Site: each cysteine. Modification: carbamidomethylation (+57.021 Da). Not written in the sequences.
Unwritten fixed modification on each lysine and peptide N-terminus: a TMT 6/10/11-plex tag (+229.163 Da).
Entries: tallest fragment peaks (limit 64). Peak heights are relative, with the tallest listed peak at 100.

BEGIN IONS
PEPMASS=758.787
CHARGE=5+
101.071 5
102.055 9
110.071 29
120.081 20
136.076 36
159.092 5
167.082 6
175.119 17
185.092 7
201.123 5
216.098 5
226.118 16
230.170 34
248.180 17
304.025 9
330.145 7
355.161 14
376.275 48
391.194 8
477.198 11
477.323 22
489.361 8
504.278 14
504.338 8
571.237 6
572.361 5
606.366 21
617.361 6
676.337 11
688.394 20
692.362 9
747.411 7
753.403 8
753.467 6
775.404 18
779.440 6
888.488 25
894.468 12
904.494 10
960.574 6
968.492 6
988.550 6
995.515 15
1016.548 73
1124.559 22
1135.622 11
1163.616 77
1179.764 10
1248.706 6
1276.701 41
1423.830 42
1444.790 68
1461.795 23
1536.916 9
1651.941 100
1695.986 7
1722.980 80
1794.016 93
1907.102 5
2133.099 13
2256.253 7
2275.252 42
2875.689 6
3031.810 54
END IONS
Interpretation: GHDHVLQFLVSIPSYEPQETDSLSQM(+15.99)ETK
P(correct): 0.90
Lower-ranked matches: none
Modifications: oxidation on M26; Chemical formula: C161[13C]8H263N39[15N]2O55S; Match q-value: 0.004; Source protein: Periplakin (PPL, O60437); Position in protein: 738-766; Taxon: Homo sapiens; Observed mass: 3788.899 Da; Stretches of unproven order: G1-H4, S11-L23, S24-Q25
Identified fragments: 376.275 (y1), 477.323 (y2), 606.366 (y3), 753.403 (y4), 968.492 (y6), 676.337 (b4), 226.118 (b4^3+), 775.404 (b5), 888.488 (b6), 1016.548 (b7), 1163.616 (b8), 1276.701 (b9), 688.394 (b10^2+), 904.494 (y6-CH4SO), 1444.790 (b11-H2O), 779.440 (b12-H2O^2+), 747.411 (a5), 988.550 (a7), 1135.622 (a8), 1248.706 (a9), 167.082 (internal PS-H2O), 185.092 (internal PS), 201.123 (internal SI), 216.098 (internal SQ), 355.161 (internal EPQ), 477.198 (internal PSYE), 571.237 (internal PQETD), 101.071 (immonium Q), 102.055 (immonium E), 110.071 (immonium H), 120.081 (immonium F), 136.076 (immonium Y), 230.170 (whole tag)

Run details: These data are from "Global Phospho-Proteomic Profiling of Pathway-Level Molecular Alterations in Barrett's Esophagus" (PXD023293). Species: Homo sapiens. Conditions of this sample: material: esophageal biopsy; multiplexed: Barrett's esophagus, paired adjacent normal and non-Barrett's control biopsies. Cleavage enzyme: trypsin. Acquisition was done on Q Exactive HF-X. Where isotope peaks gave a fragment's charge, it was converted to its singly charged m/z.